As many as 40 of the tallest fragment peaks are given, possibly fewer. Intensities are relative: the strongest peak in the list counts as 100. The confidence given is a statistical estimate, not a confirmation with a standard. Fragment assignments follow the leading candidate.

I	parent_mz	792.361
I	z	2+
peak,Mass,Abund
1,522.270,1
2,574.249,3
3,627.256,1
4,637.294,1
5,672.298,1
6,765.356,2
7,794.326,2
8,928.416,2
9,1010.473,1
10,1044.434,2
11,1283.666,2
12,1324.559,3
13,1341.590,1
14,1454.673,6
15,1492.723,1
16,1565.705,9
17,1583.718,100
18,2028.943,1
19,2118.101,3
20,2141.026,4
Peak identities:
* 1010.473 = y8
* 1341.590 = y11
* 1454.673 = y12
* 574.249 = b5
* 1324.559 = y11-NH3
* 1583.718 = precursor
Putative peptide: ELPPDQAEYC(cam)IAR with a sodium ion in place of a proton (+21.982 Da) (unlocalised)
Confidence: uncertain

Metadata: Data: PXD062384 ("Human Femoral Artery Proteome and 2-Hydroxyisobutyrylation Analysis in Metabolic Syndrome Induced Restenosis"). The sample comes from Homo sapiens. Proteins were digested with trypsin. Instrument for these spectra: timsTOF Pro. Fragment m/z values are singly charged equivalents where a charge could be assigned, and as recorded otherwise.